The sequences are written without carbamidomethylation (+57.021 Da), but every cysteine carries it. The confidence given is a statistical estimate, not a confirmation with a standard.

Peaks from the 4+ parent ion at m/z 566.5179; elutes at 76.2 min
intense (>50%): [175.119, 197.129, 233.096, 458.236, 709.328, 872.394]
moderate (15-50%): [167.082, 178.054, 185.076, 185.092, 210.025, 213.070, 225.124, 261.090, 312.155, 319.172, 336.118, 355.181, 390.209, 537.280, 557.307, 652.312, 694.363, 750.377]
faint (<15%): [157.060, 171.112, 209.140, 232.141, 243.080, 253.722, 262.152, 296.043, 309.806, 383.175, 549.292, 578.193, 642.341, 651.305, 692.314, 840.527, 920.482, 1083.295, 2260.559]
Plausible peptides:
1) [-17.0265]-QLSSDGEREAFTQHHVPADR (prob. 90%)
PTMs: cyclisation to pyroglutamate on the N-terminus
Calculated monoisotopic mass: 2262.0414 Da
Explained intensity: 34%
Protein match: Uncharacterized protein (LtaPh_2719700, A0A640KKQ5)
Residues: 196-215
Order not shown by the fragments: Q1-L2, S4-H14, P17-D19
Fragment assignments:
- 175.119: y1
- 197.129: a2
- 225.124: b2
- 312.155: b3
- 458.236: y4
- 557.307: y5
- 651.305: y17+++
- 694.363: y6

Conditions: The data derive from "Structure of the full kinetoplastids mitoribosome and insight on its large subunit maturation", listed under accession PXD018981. The study covers Leishmania tarentolae and Trypanosoma cruzi cruzi. Digestion of the proteins employed trypsin. Measured on Q Exactive.